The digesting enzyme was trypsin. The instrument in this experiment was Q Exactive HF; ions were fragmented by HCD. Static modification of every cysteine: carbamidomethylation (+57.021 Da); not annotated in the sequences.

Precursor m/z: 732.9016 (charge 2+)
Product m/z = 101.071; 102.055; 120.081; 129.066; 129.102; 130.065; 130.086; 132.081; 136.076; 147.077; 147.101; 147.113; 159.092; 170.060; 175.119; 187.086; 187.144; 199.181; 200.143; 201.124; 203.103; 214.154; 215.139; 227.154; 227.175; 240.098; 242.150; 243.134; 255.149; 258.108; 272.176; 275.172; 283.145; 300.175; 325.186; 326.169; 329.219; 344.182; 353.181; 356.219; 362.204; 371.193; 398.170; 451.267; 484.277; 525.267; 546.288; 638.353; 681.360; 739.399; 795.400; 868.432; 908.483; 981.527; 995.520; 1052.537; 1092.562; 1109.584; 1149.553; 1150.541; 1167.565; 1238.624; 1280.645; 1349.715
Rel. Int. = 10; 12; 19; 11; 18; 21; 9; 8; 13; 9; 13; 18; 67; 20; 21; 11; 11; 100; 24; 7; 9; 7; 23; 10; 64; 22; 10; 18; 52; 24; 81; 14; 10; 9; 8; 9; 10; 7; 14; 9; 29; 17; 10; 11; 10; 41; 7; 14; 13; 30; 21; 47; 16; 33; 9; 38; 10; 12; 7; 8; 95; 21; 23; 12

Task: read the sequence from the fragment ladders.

Precursor m/z 732.9016, charge 2+, neutral mass 1463.789 Da.

Series: y; read from: C-terminus; start: water plus a proton (19.018):
y1 147.113: +128.095 = K
y 275.172: +128.059 = a gap that could be Q, or A + G
y 362.204: +87.032 = S
y 525.267: +163.063 = Y
y 638.353: +113.086 = L/I
y 739.399: +101.046 = T
y 981.527: +242.128 = a gap that could be E + L/I, or K + N
y 1109.584: +128.057 = Q
y 1238.624: +129.040 = E
Remaining mass between the last y ion and MH+: 226.17 = perhaps L/I + L/I

Reading from the N-terminal end, the b series starts at a proton (1.007):
b2 227.175: +226.168 = perhaps L/I + L/I
b3 356.219: +129.044 = E
b4 484.277: +128.058 = Q

Putting the steps together: [226.168 Da]EQ[242.128 Da]TLYS[128.059 Da]K. This is not a full sequence. I and L are not distinguished.

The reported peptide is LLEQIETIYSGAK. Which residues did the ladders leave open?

LL weighs 226.168, for the gap of 226.168.
IE weighs 242.127, for the gap of 242.128.
GA weighs 128.059, for the gap of 128.059.
The peptide's calculated mass is 1463.787 Da.

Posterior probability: 99%
Explained peaks: {"Q immonium": 101.071, "E immonium": 102.055, "y1-H2O": 129.102, "y1-NH3": 130.086, "Y immonium": 136.076, "y1": 147.113, "a2": 199.181, "y2-NH3": 201.124, "b2": 227.175, "y3": 275.172, "internal-IET-H2O": 326.169, "internal-IET": 344.182, "internal-LEQ-H2O": 353.181, "b3": 356.219, "y4": 362.204, "internal-LEQ": 371.193, "b4": 484.277, "y5": 525.267, "y10-H2O++": 546.288, "y6": 638.353, "y7": 739.399, "y9": 981.527, "y10-NH3": 1092.562, "y10": 1109.584, "y11": 1238.624}